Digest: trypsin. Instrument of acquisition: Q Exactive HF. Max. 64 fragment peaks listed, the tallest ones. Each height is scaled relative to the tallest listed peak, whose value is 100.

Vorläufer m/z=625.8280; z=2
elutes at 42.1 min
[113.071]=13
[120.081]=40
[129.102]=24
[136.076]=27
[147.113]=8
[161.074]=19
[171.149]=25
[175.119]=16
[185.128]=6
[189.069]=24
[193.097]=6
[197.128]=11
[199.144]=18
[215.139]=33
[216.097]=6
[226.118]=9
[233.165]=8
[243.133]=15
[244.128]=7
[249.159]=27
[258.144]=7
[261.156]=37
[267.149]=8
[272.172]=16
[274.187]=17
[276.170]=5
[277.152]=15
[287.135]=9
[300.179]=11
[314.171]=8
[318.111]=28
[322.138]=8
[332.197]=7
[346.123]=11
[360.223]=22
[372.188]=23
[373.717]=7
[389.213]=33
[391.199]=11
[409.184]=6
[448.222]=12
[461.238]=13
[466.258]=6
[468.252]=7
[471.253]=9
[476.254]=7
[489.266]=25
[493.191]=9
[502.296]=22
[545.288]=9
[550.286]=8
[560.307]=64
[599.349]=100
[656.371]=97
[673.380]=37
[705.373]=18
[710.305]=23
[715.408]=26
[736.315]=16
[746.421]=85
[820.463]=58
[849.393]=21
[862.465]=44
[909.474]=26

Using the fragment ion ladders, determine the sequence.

Precursor record: m/z 625.8280 | charge 2+ | neutral mass 1249.641 Da.

y ladder from the C-terminus, baseline water + proton = 19.018:
y1 147.113: +128.095 = K
y2 261.156: +114.043 = N
y3 360.223: +99.067 = V
y4 489.266: +129.043 = E
y5 560.307: +71.041 = A
y6 673.380: +113.073 = L/I
y7 820.463: +147.083 = F
Subtracting the last y ion from MH+: 430.19 = a gap (residues unknown)

b series | from N-terminus | start H+ (1.007):
b2 189.069: +188.062 = a gap (could be G + M, or S + T, in either order)
b3 318.111: +129.042 = E

Across the two ladders, b 318.111 to the complement of y 820.463: 113.08 = L/I

Sequence with mass gaps: (188.062 Da)ELFLAEVNK. L = Leu or Ile.

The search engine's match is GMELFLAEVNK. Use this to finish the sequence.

Gap 188.062 -> GM (188.062)
The whole peptide comes to 1249.638 Da, against 1249.641 measured.

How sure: firm
What each peak is:
| m/z | ion |
|---|---|
| 120.081 | imm. F |
| 129.102 | y1-H2O |
| 147.113 | y1 |
| 161.074 | a2 |
| 189.069 | b2 |
| 244.128 | y2-NH3 |
| 261.156 | y2 |
| 314.171 | internal-LAE |
| 318.111 | b3 |
| 332.197 | internal-FLA |
| 360.223 | y3 |
| 461.238 | internal-FLAE |
| 471.253 | y4-H2O |
| 489.266 | y4 |
| 560.307 | y5 |
| 673.380 | y6 |
| 820.463 | y7 |